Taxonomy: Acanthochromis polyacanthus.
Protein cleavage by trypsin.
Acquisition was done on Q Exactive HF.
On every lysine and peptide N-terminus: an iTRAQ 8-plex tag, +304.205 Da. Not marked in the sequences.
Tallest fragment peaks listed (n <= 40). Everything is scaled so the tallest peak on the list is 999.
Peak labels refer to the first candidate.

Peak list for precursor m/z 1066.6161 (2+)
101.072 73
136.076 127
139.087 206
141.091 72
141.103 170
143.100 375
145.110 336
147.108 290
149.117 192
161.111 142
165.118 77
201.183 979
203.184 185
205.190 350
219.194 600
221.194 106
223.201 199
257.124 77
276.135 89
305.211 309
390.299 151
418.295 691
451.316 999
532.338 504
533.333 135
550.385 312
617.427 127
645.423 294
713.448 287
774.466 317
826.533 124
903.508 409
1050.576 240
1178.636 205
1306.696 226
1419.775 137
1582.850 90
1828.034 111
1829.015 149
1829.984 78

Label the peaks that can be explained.
y1: 451.316
b1: 418.295
b2: 532.338
b5: 903.508
b4: 774.466
y2: 550.385
cleaved tag: 305.211
b3: 645.423
y3: 713.448
b6: 1050.576
b8: 1306.696
b7: 1178.636
a1: 390.299
b9: 1419.775
Y immonium: 136.076
a3: 617.427
y4: 826.533
b10: 1582.850
int(FQ): 276.135
int(QQ): 257.124
Q immonium: 101.072

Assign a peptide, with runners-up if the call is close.
LNLEEFQQLYVK
Probability: 0.99

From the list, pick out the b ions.
b1, b2, b3, b4, b5, b6, b7, b8, b9 and b10.

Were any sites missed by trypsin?
Zero missed sites.